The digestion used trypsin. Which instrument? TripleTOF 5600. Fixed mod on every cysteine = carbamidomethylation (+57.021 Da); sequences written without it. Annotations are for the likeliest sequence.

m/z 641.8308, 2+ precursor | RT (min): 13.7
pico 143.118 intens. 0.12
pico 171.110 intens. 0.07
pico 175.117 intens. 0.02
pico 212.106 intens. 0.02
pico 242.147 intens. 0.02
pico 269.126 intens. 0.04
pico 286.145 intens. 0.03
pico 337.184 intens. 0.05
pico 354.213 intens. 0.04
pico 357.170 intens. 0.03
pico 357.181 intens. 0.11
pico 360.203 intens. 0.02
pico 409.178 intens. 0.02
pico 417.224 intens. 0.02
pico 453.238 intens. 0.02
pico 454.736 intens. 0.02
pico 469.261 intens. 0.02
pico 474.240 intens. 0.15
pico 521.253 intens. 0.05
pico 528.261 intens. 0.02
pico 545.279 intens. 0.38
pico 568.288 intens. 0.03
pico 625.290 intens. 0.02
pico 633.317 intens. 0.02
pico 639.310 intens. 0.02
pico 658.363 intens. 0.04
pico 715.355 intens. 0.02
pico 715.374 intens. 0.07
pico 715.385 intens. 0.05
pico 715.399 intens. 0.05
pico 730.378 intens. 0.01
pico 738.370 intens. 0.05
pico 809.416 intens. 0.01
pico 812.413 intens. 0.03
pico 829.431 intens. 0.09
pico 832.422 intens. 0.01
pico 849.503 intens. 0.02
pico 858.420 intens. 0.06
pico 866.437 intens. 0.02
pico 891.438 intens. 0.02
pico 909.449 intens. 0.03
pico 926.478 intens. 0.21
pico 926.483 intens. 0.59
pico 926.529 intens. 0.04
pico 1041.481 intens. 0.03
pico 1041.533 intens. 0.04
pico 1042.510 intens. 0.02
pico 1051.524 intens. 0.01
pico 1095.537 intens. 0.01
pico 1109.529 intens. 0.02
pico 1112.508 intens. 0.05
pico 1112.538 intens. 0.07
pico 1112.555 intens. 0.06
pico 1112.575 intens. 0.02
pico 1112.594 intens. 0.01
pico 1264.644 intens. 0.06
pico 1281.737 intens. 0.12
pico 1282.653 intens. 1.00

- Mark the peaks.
  175.117  y1+
360.203  y4+
417.224  y5+
474.240  y6+
545.279  y7+
658.363  y8+
715.385  y9+
829.431  y10+
926.478  y11+
1041.481  y12+
521.253  y12++
1112.538  y13+
171.110  b2+
242.147  b3+
357.181  b4+
568.288  b6+
625.290  b7+
738.370  b8+
809.416  b9+
866.437  b10+
1051.524  b13+
286.145  y3-NH3+
528.261  y7-NH3+
812.413  y10-NH3+
909.449  y11-NH3+
1095.537  y13-NH3+
143.118  a2+
633.317  prec-NH3++
1282.653  prec+
212.106  int PN
269.126  int PNG

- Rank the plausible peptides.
  AVADPNGIAGGGAGR [0.90]

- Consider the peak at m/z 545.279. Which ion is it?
  m/z 545.279 is due to y7+, that is, the last 7 residues (AGGGAGR), charge 1+.

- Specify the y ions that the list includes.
  y1, y4, y5, y6, y7, y8, y9, y10, y11, y12 and y13.

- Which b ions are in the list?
  b2, b3, b4, b6, b7, b8, b9, b10 and b13.

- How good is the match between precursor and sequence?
  The computed m/z is 641.8286; the error is therefore +3.5 ppm.